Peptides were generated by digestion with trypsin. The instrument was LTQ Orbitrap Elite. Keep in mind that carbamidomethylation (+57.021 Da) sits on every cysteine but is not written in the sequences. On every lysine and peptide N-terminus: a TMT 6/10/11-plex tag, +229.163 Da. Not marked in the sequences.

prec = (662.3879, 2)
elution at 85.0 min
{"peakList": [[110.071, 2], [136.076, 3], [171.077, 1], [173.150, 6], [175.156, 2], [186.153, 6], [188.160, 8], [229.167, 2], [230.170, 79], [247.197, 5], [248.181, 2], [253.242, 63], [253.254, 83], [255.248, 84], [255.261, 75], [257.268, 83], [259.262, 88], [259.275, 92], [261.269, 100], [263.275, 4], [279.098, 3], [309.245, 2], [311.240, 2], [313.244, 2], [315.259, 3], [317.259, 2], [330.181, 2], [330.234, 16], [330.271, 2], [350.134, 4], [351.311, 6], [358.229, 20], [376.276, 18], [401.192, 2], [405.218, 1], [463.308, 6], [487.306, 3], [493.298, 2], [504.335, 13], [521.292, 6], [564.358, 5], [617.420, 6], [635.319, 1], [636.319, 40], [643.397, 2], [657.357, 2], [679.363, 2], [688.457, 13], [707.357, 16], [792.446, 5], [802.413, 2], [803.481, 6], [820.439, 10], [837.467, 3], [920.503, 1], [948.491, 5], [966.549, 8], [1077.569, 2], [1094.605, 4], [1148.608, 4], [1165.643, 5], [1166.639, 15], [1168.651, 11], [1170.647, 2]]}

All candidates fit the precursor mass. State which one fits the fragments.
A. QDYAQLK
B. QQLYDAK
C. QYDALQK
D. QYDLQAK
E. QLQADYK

Result: C, QYDALQK. Ion matches (b and y): 8 for A, 4 for B, 12 for C, 8 for D and 4 for E.

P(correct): 99%
Interpreted peaks: 376.276 = y1, 504.335 = y2, 617.420 = y3, 688.457 = y4, 803.481 = y5, 966.549 = y6, 358.229 = b1, 521.292 = b2, 636.319 = b3, 707.357 = b4, 820.439 = b5, 948.491 = b6, 487.306 = y2-NH3, 330.234 = a1, 493.298 = a2, 679.363 = a4, 792.446 = a5, 920.503 = a6, 136.076 = immonium Y, 230.170 = tag ion